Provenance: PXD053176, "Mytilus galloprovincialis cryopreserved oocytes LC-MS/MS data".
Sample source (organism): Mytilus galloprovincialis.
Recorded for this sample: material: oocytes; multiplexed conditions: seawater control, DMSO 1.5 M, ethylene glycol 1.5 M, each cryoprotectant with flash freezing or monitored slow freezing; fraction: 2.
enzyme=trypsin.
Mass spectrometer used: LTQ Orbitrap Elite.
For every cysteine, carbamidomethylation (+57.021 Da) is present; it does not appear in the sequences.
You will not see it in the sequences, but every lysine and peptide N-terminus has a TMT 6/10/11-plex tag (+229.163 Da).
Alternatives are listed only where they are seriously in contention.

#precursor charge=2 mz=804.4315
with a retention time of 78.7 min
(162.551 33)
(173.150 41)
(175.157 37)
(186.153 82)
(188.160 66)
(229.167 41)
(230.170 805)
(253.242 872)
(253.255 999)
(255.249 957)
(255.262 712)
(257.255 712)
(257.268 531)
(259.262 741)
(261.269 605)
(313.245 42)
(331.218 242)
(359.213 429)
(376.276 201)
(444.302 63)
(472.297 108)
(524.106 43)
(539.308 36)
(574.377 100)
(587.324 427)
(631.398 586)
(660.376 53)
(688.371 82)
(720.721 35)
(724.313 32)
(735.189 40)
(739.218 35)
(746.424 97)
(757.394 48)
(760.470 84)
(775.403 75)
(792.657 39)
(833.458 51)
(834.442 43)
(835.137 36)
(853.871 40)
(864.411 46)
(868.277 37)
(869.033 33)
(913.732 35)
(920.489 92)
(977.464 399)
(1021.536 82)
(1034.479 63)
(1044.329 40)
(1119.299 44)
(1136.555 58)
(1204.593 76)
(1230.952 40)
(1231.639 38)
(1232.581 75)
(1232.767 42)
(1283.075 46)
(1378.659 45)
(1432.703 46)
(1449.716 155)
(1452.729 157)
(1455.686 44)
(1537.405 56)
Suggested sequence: EIDTSSDGPTK 99%
Modified residues: only the fixed ones; Elemental formula: C62[13C]8H116N14[15N]2O26; Error: +1.8 ppm; Explained intensity: 35%; Cleavages seen: 9 of 10; Neutral mass: 1606.848 Da
Identified fragments: 230.170 intact tag, 331.218 a1+, 359.213 b1+, 376.276 y1+, 444.302 a2+, 472.297 b2+, 574.377 y3+, 587.324 b3+, 631.398 y4+, 660.376 a4+, 688.371 b4+, 746.424 y5+, 757.394 b5-H2O+, 775.403 b5+, 833.458 y6+, 920.489 y7+, 977.464 b7+, 1021.536 y8+, 1034.479 b8+, 1136.555 y9+, 1204.593 a10+, 1231.639 y10-H2O+, 1232.581 b10+